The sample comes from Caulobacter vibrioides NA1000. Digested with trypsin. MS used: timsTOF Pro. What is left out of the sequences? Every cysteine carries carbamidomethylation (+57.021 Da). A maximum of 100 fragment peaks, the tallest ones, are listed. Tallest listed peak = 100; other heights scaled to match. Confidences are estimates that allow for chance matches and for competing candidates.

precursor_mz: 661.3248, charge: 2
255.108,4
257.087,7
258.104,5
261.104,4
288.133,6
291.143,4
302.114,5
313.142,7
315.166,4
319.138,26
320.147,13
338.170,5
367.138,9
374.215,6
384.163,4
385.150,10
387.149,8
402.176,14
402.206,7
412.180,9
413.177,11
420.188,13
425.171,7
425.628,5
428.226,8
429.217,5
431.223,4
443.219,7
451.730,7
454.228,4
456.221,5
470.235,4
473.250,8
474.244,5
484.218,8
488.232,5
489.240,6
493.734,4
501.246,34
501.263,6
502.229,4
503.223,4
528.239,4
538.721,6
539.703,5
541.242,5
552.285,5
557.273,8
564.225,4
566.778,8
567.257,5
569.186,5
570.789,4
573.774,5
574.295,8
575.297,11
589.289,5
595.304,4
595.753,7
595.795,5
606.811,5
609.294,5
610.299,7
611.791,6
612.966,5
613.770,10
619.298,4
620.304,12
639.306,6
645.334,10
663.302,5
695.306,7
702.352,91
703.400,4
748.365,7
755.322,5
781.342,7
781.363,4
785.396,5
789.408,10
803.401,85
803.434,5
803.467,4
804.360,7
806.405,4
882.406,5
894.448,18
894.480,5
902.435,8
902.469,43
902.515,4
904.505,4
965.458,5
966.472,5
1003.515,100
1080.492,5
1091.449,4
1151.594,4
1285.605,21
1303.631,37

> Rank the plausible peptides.
NGFTVTGAAEAQR, firm, 99%

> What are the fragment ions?
291.143	a3
302.114	b3-17
319.138	b3
374.215	y3
402.176	b4-18
402.206	y8(2+)
420.188	b4
443.219	y9-17(2+)
501.246	b5-18
502.229	b5-17
557.273	y5-17
574.295	y5
595.304	y12-18(2+)
595.795	y12-17(2+)
620.304	b6
645.334	y6
702.352	y7
748.365	b8
785.396	y8-18
803.401	y8
902.469	y9
1003.515	y10

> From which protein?
TonB-dependent receptor (CCNA_01021, A0A0H3C6A4), residues 178 to 190.

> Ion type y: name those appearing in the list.
y3, y5, y6, y7, y8, y9 and y10.